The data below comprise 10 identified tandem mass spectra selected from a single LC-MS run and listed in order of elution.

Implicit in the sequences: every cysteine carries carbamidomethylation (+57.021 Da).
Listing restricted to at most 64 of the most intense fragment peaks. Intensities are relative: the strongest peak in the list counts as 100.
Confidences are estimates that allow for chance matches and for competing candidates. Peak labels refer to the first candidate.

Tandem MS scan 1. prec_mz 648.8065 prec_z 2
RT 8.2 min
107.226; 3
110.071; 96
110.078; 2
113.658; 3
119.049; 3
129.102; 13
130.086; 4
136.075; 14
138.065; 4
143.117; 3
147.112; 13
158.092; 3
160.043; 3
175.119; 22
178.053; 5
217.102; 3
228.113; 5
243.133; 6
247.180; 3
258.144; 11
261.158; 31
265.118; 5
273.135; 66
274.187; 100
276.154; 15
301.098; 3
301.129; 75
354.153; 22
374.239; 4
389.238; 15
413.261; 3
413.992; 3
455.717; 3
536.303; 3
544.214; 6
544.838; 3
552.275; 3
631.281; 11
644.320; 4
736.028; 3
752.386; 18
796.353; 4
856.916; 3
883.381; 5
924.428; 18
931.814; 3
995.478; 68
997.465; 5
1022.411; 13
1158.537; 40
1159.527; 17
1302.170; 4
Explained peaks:
y1+ +R 175.119
y2+ +V 274.187
y4+ +YD 552.275
y6+ +VT 752.386
y8+ +GD 924.428
y9+ +A 995.478
y10+ +Y 1158.537
b2+ +HY 301.129
b5+ +AGD 544.214
b9+ 1022.411
y1-NH3+ 158.092
b3-H2O+ 354.153
a2+ 273.135
int TY 265.118
imm(H) 110.071
imm(Y) 136.075
Top hit: HYAGDVTYDVR with an M+1 precursor (firm)
Bonds covered: 7 of 10; Precursor neutral mass: 1295.598 Da (M+1 peak)

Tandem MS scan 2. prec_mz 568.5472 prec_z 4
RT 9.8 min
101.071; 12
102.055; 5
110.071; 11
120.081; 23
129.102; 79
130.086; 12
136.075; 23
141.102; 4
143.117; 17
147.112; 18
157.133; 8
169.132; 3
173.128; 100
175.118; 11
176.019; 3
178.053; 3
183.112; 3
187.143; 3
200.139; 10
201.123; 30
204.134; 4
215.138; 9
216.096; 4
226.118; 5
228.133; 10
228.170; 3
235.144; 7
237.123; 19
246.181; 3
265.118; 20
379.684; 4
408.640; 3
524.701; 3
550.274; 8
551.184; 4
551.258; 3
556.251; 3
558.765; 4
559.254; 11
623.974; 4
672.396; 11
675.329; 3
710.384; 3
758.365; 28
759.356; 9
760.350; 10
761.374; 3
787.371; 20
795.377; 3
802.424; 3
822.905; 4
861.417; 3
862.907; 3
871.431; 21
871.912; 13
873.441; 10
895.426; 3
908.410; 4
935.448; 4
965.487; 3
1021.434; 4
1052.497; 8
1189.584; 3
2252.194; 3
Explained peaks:
y1+ +K 147.112
y2+ +V 246.181
y8+ 802.424
y9+ +Y 965.487
y11+ +HS 1189.584
y15++ 787.371
y16++ +A 822.905
y17++ +P 871.431
y18+++ +K 623.974
b2+ +TV 201.123
y1-H2O+ 129.102
y1-NH3+ 130.086
y2-H2O+ 228.170
y17-NH3++ 862.907
b2-H2O+ 183.112
b15-H2O++ 761.374
a2+ 173.128
imm(E) 102.055
imm(H) 110.071
imm(Y) 136.075
Top hit: TVTVKPAPSAEHSYAEGEGLVK with an M+1 precursor (good)
Bonds covered: 10 of 21; Precursor neutral mass: 2270.160 Da (M+1 peak)

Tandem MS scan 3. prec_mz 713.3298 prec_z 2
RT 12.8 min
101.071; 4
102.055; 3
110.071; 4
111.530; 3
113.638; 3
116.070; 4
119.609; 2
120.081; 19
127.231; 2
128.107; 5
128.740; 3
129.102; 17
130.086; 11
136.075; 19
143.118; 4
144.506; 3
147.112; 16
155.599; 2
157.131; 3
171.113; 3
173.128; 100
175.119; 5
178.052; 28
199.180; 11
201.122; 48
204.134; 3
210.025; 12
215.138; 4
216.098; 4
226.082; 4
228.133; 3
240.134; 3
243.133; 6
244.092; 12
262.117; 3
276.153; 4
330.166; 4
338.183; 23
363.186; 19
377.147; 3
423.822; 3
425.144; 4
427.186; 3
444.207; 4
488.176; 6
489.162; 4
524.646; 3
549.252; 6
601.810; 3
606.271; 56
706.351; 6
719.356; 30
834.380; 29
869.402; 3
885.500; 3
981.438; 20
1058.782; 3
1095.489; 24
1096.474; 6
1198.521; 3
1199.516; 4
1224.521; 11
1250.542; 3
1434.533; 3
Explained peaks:
y1+ +K 147.112
y2+ +E 276.153
y3+ +S 363.186
y5+ +GE 549.252
y6+ +G 606.271
y7+ +I 719.356
y8+ +D 834.380
y9+ +F 981.438
y10+ +N 1095.489
y11+ +E 1224.521
b2+ +SL 201.122
b3+ +E 330.166
b4+ +N 444.207
y1-H2O+ 129.102
y1-NH3+ 130.086
b4-NH3+ 427.186
a2+ 173.128
int IG-CO 143.118
int IG 171.113
int LE-CO 215.138
int EN-CO 216.098
int EN-H2O 226.082
int IGG 228.133
int LE 243.133
int EN 244.092
int NF 262.117
int NFD 377.147
imm(E) 102.055
imm(F) 120.081
Top hit: SLENFDIGGESEK with an M+1 precursor (firm)
Bonds covered: 10 of 12; Precursor neutral mass: 1424.645 Da (M+1 peak)

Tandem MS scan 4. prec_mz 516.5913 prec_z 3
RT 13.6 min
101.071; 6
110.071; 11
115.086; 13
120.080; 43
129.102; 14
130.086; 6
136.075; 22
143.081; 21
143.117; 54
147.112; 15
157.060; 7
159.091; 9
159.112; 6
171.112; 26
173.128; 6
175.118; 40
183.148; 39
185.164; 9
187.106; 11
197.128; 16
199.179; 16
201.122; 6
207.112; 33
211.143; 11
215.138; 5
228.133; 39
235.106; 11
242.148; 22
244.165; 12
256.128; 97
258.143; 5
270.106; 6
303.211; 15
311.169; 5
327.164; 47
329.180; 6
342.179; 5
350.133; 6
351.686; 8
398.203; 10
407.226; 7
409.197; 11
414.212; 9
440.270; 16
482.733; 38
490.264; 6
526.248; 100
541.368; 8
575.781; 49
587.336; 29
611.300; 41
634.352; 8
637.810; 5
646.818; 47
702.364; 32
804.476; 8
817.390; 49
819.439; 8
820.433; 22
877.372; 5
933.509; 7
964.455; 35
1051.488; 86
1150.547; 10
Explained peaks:
y1+ +R 175.118
y2+ +K 303.211
y3+ +H 440.270
y4+ +F 587.336
y5+ +D 702.364
y5++ 351.686
y6+ +D 817.390
y6++ 409.197
y7+ +F 964.455
y7++ 482.733
y8+ +S 1051.488
y8++ 526.248
y9+ +V 1150.547
y9++ 575.781
y10++ +A 611.300
y11++ +A 646.818
b2+ +(fo)-GA 157.060
b3+ +V 256.128
b4+ +A 327.164
b5+ +A 398.203
y11-H2O++ 637.810
a3+ 228.133
int AA-CO 115.086
int AA 143.081
int AV-CO 143.117
int VS-CO 159.112
int AV 171.112
int VS 187.106
int SF-CO 207.112
int SF 235.106
int AVA 242.148
int AVS 258.143
int AAVS 329.180
int SFD 350.133
imm(H) 110.071
imm(F) 120.080
Top hit: (fo)-GAVAAVSFDDFHKR (good)
Error: -0.5 ppm; Bonds covered: 12 of 13; Precursor neutral mass: 1546.752 Da

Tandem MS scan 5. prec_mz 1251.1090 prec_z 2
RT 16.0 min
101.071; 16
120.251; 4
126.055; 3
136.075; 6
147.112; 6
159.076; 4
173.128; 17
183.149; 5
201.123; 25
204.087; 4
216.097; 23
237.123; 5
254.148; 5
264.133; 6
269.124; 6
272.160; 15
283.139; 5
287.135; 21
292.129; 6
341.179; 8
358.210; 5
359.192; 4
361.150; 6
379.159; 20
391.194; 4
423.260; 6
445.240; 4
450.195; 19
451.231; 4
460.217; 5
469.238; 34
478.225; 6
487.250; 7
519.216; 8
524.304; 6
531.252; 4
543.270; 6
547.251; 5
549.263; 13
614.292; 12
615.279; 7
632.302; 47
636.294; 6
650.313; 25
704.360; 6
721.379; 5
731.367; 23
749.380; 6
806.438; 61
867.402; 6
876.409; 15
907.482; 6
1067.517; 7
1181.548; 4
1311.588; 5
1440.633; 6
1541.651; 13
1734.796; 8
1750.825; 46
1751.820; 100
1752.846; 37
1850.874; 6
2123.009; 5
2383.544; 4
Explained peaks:
y1+ +K 147.112
y3+ +YI 423.260
y4+ +T 524.304
y7+ +PGQ 806.438
y8+ +T 907.482
y9+ +C 1067.517
y11+ +EN(deam) 1311.588
y12+ +E 1440.633
y15+ +PIT 1751.820
y15++ 876.409
y16+ +V 1850.874
b2+ +SI 201.123
b3+ +A 272.160
b4+ +S 359.192
b5+ +Q 487.250
b6+ +Y 650.313
b7+ +V 749.380
y15-NH3+ 1734.796
y15-H2O++ 867.402
b3-H2O+ 254.148
b4-H2O+ 341.179
b5-H2O+ 469.238
b6-H2O+ 632.302
b7-H2O+ 731.367
a2+ 173.128
int AS 159.076
int SQ 216.097
int QY-CO 264.133
int ASQ-H2O 269.124
int PGQ 283.139
int ASQ 287.135
int QY 292.129
int SQY-H2O 361.150
int SQY 379.159
int QYV 391.194
int ASQY 450.195
int SQYV 478.225
int PGQTY 547.251
imm(Q) 101.071
imm(Y) 136.075
Top hit: SIASQYVPITEEN(deam)CTPGQTYIK with an M+1 precursor (good)
Bonds covered: 14 of 21; Precursor neutral mass: 2500.203 Da (M+1 peak)

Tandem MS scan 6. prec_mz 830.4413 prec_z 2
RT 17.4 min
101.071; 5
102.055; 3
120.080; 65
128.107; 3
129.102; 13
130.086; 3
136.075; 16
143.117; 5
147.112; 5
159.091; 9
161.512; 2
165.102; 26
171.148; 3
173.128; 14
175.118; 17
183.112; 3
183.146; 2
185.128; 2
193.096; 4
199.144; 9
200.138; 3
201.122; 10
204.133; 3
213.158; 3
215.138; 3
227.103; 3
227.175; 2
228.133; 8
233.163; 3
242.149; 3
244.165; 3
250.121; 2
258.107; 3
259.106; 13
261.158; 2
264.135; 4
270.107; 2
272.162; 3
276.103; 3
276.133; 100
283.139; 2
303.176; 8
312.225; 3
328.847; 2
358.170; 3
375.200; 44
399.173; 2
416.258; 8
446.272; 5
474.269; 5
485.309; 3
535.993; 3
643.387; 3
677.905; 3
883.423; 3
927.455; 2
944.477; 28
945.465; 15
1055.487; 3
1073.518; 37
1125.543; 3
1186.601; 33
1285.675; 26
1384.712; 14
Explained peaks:
y1+ +R 175.118
y2+ +Q 303.176
y3+ +L 416.258
y5+ +NI 643.387
y8+ +N(deam)GE 944.477
y9+ +E 1073.518
y10+ +I 1186.601
y11+ +V 1285.675
b2+ +FQ 276.133
b3+ +V 375.200
b4+ +V 474.269
y8-NH3+ 927.455
b2-NH3+ 259.106
a4+ 446.272
int VV-CO 171.148
int VV 199.144
int QV-CO 200.138
int VI 213.158
int IL 227.175
int QV 228.133
int LQ 242.149
int VVI 312.225
imm(Q) 101.071
imm(E) 102.055
imm(F) 120.080
Top hit: FQVVIEN(deam)GENILQR (good)
Error: +3.2 ppm; Bonds covered: 9 of 13; Precursor neutral mass: 1658.868 Da

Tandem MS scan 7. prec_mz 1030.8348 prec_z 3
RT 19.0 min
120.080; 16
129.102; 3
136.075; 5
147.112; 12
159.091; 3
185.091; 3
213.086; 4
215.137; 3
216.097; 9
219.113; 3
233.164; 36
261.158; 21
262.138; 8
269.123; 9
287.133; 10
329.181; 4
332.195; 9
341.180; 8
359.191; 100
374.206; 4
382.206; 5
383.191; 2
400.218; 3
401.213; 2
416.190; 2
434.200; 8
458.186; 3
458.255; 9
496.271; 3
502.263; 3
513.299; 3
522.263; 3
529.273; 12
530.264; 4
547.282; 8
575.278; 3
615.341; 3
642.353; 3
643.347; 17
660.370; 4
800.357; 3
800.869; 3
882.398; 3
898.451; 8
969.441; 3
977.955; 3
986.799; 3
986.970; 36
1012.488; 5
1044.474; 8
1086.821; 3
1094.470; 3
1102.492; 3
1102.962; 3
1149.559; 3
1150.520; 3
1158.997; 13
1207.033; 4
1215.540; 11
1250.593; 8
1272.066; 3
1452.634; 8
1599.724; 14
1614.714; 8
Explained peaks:
y1+ +K 147.112
y2+ +D 262.138
y3+ +P 359.191
y4+ +V 458.255
y10+ 898.451
y11+ +N 1012.488
y12+ +H 1149.559
y12++ 575.278
y13+ +T 1250.593
y15+ +SD 1452.634
y16+ +F 1599.724
y16++ 800.357
y19++ +PLY 986.970
y20++ +D 1044.474
y22++ +ND 1158.997
y23++ +L 1215.540
b2+ +IF 261.158
b3+ +A 332.195
b5+ +NT 547.282
b6+ +L 660.370
y1-H2O+ 129.102
y3-H2O+ 341.180
y19-H2O++ 977.955
y22-NH3++ 1150.520
y23-NH3++ 1207.033
b5-H2O+ 529.273
b5-NH3+ 530.264
b6-H2O+ 642.353
b6-NH3+ 643.347
b24-H2O++ 1272.066
a2+ 233.164
int DP-CO 185.091
int DP 213.086
int TL 215.137
int NT 216.097
int FA 219.113
int GGPG 269.123
int ANT 287.133
int NTL 329.181
int PLY 374.206
int AVPD 383.191
int ANTL 400.218
int FANT 434.200
int LNDD 458.186
imm(F) 120.080
imm(Y) 136.075
Top hit: IFANTLLNDDPLYFSDTHNGGPGTAVPDK with an M+1 precursor (firm)
Bonds covered: 17 of 28; Precursor neutral mass: 3089.483 Da (M+1 peak)

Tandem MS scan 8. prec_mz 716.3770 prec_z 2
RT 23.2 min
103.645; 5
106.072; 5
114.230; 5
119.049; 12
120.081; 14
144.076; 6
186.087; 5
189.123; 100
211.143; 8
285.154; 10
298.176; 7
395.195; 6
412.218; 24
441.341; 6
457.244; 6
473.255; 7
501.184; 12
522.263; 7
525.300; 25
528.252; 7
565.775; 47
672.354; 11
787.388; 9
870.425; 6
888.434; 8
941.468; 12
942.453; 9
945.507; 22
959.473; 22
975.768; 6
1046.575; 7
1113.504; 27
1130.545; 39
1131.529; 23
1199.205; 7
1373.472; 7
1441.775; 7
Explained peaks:
y2+ +IG 189.123
b3+ +SPL 298.176
b4+ +N 412.218
b5+ +L 525.300
b7+ +FD 787.388
b8+ +T 888.434
b9+ +A 959.473
b11+ +NG 1130.545
b4-NH3+ 395.195
b8-H2O+ 870.425
b9-H2O+ 941.468
b9-NH3+ 942.453
b11-NH3+ 1113.504
int AN 186.087
int PL 211.143
int NGI 285.154
imm(F) 120.081
Top hit: SPLNLFDTANGIIG (firm)
Error: -0.8 ppm; Bonds covered: 8 of 13; Precursor neutral mass: 1430.739 Da

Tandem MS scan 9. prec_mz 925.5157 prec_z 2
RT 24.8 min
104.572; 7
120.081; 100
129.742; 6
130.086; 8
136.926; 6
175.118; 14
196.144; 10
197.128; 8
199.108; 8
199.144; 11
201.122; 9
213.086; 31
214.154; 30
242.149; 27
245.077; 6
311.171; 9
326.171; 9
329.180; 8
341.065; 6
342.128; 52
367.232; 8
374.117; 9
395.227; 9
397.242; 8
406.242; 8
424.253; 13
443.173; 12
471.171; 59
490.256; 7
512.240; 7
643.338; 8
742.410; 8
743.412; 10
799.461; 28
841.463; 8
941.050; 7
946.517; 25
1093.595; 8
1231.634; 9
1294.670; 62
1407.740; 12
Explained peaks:
y1+ +R 175.118
y4+ +ISD 490.256
y7+ +PIV 799.461
y8+ +F 946.517
y9+ +F 1093.595
y11+ +SN 1294.670
y12+ +I 1407.740
b2+ +QI 242.149
b3+ +S 329.180
b3-H2O+ 311.171
b4-H2O+ 424.253
a2+ 214.154
int IS 201.122
imm(F) 120.081
Top hit: QISLISNFFPIVISDR with an M+1 precursor (firm)
Bonds covered: 9 of 15; Precursor neutral mass: 1849.017 Da (M+1 peak)

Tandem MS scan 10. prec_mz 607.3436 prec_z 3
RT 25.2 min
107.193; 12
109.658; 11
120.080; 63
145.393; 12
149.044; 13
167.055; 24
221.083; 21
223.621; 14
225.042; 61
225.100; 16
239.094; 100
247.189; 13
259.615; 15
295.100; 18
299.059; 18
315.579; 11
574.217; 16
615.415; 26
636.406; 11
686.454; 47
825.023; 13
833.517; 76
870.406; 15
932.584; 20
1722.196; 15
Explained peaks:
y5+ 615.415
y6+ +A 686.454
y7+ +F 833.517
y8+ +V 932.584
b8-NH3+ 870.406
imm(F) 120.080
Top hit: M(ox)TPNNISIVFATLLLR with an M+1 precursor (good)
Bonds covered: 4 of 15; Precursor neutral mass: 1819.009 Da (M+1 peak)

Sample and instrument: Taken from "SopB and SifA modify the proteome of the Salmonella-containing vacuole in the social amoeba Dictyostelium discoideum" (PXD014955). Organisms in this study: Dictyostelium discoideum and Salmonella enterica subsp. enterica serovar Typhimurium str. 14028S. The study asks how the Salmonella Typhimurium effectors SopB and SifA remodel the Salmonella-containing vacuole in the amoeba Dictyostelium discoideum. Fractions enriched in the vacuoles were isolated from amoebae infected with wild-type, sopB or sifA bacteria and analysed by gel-fractionated shotgun proteomics. Sample conditions: fraction: gel slice 3. enzyme=trypsin. Instrument = Q Exactive; fragmentation = HCD.